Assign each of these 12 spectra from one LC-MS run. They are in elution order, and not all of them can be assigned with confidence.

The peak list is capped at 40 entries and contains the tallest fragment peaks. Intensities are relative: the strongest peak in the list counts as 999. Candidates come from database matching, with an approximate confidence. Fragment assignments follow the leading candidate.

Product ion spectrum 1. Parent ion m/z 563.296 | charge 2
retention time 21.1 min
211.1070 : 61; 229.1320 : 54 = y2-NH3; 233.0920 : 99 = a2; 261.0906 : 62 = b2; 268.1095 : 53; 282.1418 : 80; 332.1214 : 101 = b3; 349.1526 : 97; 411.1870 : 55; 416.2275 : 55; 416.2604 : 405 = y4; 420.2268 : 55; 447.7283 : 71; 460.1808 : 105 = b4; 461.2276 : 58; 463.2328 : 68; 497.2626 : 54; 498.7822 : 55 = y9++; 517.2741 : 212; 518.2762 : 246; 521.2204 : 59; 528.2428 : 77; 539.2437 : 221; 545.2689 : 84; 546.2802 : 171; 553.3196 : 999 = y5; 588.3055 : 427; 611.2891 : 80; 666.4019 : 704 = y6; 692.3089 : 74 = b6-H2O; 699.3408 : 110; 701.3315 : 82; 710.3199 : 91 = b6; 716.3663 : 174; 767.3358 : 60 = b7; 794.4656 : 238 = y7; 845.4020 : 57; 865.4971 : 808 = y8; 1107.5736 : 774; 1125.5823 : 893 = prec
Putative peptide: EMAQIHGLAR
Posterior probability: 99%
Bonds covered: 7 of 9

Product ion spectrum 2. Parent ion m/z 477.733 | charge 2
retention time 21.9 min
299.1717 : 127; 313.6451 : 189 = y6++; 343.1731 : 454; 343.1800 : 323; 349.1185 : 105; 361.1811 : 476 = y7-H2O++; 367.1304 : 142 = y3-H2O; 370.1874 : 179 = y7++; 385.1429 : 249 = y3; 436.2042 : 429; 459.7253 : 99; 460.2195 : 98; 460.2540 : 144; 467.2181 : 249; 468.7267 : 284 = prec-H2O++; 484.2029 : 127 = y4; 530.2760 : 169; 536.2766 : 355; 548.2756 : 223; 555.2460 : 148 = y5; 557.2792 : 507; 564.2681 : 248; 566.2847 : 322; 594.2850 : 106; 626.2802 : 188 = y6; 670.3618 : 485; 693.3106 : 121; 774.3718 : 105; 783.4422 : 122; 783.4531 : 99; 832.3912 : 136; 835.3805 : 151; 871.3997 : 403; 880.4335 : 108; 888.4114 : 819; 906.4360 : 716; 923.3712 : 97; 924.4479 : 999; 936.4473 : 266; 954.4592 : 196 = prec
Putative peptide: GSALAAVEGR with an aluminium ion in place of three protons (+23.958 Da); the site is not settled
Posterior probability: 90%

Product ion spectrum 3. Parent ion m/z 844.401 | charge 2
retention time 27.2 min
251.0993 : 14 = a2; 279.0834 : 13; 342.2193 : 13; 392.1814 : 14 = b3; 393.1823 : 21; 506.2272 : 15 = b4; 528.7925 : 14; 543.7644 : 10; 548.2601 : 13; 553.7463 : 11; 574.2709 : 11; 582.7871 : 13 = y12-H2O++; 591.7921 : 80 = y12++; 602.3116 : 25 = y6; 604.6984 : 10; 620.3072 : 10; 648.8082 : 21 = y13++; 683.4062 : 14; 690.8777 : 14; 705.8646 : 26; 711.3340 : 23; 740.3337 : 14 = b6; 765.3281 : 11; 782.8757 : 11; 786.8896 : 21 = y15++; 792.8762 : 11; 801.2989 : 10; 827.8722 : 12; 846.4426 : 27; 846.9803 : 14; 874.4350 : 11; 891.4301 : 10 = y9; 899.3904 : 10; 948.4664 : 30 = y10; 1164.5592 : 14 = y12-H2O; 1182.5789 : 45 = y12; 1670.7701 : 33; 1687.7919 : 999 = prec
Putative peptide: DYLNPHGTSTPVGDSK
Posterior probability: 90%
Bonds covered: 6 of 15

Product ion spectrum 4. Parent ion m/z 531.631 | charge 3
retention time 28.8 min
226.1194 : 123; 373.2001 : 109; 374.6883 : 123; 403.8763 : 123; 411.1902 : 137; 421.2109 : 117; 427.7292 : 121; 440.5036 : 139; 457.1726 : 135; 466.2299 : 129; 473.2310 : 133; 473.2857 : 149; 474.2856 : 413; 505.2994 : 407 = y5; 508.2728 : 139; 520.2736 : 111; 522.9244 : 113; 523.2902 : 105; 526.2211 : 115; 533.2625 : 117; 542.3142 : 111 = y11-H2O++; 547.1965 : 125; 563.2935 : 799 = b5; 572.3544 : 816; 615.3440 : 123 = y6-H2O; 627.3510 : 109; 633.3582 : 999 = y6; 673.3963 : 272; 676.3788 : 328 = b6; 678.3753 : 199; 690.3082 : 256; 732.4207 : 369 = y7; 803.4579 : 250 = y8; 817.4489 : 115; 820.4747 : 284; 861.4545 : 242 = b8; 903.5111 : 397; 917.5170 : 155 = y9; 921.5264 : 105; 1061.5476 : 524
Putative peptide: RATYAINAVQSSLAK
Posterior probability: 90%
Bonds covered: 6 of 14

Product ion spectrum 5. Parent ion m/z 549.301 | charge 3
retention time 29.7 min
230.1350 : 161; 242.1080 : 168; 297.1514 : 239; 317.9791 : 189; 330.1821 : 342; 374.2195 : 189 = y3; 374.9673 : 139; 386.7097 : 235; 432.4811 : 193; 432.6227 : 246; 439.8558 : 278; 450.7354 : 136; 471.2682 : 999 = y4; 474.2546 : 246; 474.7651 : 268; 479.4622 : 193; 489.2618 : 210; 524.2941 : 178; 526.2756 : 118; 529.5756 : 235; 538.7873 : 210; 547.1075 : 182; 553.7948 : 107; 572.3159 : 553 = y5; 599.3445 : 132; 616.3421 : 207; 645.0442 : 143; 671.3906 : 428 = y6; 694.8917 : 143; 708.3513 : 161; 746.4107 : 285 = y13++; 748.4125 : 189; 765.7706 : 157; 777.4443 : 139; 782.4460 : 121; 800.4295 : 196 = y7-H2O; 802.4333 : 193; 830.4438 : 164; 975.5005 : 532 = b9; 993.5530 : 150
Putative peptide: GPSYRPAVFVTPAQR
Posterior probability: 85%
Bonds covered: 5 of 14

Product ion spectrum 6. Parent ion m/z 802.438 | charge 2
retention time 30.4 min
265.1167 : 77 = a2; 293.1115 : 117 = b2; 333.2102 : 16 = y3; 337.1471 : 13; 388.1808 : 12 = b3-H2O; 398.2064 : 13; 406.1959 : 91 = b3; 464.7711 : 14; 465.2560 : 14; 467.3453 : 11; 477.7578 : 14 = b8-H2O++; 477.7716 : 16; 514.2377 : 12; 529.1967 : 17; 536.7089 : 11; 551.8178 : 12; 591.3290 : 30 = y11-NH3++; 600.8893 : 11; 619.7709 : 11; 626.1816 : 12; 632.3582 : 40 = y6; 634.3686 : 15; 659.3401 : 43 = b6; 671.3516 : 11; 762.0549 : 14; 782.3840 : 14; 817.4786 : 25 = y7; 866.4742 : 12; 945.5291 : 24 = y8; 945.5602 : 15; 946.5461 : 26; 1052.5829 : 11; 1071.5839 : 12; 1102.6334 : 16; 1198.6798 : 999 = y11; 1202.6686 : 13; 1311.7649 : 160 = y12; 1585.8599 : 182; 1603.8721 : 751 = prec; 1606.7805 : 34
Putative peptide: EYIPGVQK[+57.0215]GLESVK
Posterior probability: 40%

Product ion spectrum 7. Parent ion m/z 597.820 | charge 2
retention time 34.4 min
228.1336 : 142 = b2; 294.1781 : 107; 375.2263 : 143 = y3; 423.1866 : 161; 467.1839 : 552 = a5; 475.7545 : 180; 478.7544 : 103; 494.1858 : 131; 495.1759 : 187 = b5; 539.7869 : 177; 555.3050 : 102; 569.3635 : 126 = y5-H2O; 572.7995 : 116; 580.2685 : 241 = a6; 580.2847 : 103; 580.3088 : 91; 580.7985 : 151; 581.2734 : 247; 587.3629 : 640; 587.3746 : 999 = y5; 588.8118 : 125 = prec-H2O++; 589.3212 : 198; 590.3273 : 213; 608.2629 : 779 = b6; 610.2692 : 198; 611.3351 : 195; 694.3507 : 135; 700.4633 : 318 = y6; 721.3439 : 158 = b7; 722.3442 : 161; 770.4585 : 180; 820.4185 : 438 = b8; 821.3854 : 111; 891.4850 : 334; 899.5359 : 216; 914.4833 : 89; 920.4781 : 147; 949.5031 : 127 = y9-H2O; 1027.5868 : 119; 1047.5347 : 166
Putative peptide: VQAGDLLVVEK and an aluminium ion in place of three protons (+23.958 Da), position not fixed by the fragments
Posterior probability: 90%

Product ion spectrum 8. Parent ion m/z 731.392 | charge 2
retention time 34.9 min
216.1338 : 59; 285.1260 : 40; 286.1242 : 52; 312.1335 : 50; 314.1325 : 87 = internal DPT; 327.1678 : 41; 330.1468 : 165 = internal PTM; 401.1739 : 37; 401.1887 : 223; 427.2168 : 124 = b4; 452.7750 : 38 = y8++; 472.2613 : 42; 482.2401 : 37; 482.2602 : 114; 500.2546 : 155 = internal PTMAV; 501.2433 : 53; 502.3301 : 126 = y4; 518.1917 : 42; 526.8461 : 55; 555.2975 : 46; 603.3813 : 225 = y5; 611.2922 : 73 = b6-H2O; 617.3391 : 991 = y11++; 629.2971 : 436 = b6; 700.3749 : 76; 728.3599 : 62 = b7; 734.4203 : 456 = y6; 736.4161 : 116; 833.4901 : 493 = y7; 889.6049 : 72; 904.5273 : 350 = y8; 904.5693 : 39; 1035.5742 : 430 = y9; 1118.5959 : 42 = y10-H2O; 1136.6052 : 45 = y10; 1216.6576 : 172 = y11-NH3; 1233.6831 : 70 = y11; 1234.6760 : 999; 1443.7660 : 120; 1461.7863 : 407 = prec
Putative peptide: LDPTMAVMTGK[+57.0215]LK
Posterior probability: 65%
Close rivals: LDPTMAVMTGKLK[+57.0215] (prob. 5%)

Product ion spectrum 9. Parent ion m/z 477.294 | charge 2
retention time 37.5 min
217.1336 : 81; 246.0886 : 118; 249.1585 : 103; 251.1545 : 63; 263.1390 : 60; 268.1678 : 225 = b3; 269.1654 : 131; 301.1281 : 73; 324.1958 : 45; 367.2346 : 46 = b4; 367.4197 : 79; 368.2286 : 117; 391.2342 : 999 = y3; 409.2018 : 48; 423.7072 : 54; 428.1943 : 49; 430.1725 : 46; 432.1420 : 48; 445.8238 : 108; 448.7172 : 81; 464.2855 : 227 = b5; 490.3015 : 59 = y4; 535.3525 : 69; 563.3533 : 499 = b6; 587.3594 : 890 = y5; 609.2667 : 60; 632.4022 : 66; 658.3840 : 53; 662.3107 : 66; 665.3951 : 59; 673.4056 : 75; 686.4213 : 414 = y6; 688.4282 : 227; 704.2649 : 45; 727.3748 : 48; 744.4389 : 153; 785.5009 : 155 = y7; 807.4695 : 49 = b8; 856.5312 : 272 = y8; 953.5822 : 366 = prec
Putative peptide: PAVVPVPFK
Posterior probability: 99%
Bonds covered: 7 of 8

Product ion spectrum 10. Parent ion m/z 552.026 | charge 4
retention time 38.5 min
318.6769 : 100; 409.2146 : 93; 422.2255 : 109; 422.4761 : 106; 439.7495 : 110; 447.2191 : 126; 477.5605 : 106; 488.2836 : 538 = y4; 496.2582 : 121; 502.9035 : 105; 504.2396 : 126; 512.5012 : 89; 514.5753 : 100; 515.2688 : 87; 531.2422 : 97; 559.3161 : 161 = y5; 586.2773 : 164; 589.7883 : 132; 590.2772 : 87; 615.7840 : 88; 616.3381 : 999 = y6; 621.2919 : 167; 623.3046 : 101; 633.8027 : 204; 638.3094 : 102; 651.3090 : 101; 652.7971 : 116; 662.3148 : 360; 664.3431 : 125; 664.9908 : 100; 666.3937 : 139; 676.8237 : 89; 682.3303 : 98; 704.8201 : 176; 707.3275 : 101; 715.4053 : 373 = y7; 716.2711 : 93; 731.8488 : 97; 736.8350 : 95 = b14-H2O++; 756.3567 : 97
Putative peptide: IARPDLTSSSPIAQVGAAELR with an iron(III) ion in place of three protons (+52.911 Da); the site is not settled
Posterior probability: 40%

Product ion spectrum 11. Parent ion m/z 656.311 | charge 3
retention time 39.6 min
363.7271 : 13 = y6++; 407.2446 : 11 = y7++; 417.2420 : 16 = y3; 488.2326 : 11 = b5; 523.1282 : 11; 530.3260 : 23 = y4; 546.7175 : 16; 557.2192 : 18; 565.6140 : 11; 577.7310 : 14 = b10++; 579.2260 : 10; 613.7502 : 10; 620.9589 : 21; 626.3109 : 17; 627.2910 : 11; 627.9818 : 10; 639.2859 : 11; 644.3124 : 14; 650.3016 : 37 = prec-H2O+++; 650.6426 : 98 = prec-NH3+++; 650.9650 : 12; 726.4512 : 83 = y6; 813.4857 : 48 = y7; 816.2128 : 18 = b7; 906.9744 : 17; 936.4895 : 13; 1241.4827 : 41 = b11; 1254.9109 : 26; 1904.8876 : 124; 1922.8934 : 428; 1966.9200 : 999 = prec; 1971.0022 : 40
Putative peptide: TGDTLC[+57.0215]DPLKSPVILER with an iron(III) ion in place of three protons (+52.911 Da); the site is not settled
Posterior probability: 40%

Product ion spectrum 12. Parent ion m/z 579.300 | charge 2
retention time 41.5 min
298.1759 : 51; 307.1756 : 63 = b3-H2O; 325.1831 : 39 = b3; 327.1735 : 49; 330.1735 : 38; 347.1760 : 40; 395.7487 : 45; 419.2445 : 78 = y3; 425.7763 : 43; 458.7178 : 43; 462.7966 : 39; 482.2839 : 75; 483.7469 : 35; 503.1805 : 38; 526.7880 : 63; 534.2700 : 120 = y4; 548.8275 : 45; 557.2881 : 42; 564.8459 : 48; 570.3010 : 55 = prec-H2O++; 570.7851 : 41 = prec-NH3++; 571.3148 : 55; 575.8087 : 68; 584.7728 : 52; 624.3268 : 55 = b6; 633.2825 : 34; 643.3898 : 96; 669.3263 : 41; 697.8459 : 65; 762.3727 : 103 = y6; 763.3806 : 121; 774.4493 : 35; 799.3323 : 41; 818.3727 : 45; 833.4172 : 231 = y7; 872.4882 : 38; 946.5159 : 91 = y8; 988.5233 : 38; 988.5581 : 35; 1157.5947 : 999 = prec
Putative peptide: QT[-18.0106]LALDDMLR
Posterior probability: 85%
Bonds covered: 5 of 9

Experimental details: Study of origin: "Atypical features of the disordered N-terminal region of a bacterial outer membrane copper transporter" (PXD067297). Organism of origin: Caulobacter vibrioides NA1000. Conditions of this sample: strain: NA1000; medium: PYE. The enzyme used for digestion was trypsin. Acquisition was done on timsTOF Pro.